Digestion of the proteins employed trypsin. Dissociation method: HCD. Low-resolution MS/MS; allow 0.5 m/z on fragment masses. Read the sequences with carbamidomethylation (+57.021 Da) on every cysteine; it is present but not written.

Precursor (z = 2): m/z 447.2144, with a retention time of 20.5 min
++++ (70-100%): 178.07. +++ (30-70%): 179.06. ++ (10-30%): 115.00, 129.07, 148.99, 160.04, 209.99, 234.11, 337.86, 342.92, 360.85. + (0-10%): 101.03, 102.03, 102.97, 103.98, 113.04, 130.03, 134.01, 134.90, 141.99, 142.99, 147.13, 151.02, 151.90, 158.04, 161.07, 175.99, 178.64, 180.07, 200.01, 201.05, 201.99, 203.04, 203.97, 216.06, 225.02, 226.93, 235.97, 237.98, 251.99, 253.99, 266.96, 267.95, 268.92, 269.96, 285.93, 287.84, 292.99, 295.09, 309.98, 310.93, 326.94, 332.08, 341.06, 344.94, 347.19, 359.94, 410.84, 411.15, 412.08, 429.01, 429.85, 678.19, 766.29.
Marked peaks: y1 147.13, y2 234.11, y3 347.19, y1-H2O 129.07
Best candidate: TNSDELSK [possible]
Observed mass: 892.414 Da